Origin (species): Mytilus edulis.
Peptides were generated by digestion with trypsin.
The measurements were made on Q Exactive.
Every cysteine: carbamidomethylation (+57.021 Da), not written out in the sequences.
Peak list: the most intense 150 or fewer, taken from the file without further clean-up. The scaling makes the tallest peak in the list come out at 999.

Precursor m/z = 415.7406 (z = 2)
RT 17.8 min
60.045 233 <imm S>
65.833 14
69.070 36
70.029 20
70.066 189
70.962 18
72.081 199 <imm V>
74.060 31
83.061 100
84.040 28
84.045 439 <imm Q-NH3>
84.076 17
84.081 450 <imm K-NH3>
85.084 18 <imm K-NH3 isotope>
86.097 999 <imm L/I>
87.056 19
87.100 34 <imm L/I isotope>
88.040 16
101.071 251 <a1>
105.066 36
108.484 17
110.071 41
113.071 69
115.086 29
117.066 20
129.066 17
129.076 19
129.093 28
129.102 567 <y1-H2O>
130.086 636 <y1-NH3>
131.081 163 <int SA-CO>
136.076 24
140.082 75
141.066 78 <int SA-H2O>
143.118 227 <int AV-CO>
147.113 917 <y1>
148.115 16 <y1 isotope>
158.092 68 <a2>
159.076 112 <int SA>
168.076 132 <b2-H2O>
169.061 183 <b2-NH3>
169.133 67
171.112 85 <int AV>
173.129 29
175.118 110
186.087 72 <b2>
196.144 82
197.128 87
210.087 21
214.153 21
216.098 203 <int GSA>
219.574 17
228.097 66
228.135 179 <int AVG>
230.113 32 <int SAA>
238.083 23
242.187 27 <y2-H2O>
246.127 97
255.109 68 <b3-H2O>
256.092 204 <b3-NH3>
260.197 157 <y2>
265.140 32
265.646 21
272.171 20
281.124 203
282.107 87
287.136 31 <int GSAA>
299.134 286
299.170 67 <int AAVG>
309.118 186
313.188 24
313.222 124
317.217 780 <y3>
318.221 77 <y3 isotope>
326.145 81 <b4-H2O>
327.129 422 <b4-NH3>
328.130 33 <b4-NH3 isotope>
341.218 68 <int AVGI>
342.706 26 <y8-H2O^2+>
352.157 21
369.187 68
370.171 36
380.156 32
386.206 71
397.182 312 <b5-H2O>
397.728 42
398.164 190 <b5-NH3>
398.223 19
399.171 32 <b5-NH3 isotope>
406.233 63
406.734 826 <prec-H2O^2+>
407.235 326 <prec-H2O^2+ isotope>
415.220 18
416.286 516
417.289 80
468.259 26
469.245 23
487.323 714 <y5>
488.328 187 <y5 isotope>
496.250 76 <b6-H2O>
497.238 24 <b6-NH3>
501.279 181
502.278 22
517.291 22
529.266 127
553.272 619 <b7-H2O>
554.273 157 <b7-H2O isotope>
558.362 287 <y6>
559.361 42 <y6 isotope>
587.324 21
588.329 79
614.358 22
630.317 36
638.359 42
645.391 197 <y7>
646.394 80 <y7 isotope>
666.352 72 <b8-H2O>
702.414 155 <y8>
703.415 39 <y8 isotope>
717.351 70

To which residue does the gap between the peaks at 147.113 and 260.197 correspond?
Difference 113.084, in line with leucine or isoleucine (L/I) (residue mass 113.084).

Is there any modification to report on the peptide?
None to report.

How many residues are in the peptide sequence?
Peptide length = 9 residues.

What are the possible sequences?
QGSAAVGIK
ID confidence: 0.99

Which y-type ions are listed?
y1, y2, y3, y5, y6, y7 and y8.